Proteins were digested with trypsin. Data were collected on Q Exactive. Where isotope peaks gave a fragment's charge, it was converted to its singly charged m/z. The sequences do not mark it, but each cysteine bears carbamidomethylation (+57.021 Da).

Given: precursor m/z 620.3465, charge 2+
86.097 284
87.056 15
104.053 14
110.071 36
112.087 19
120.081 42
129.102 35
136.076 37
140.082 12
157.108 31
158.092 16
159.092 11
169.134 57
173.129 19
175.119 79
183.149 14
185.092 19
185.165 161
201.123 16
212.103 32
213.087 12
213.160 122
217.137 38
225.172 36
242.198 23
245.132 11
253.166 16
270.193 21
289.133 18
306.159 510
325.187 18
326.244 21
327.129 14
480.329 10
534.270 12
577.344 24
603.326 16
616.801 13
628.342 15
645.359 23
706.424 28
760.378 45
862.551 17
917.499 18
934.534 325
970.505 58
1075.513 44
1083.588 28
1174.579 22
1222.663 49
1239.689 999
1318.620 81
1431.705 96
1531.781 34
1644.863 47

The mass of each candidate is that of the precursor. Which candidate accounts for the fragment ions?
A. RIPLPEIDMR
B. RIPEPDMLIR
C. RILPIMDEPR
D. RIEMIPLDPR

The answer is A. Matched b and y ions stand at 9 for A, 4 for B, 6 for C and 4 for D.

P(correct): 0.99
Fragment ions: 86.097 (imm L/I), 104.053 (imm M), 112.087 (imm R-NH3), 157.108 (y1-H2O), 158.092 (y1-NH3), 175.119 (y1), 242.198 (a2), 253.166 (b2-NH3), 270.193 (b2), 289.133 (y2-NH3), 306.159 (y2), 480.329 (b4), 534.270 (y4), 706.424 (b6), 934.534 (b8), 970.505 (y8), 1083.588 (y9), 1239.689 (precursor)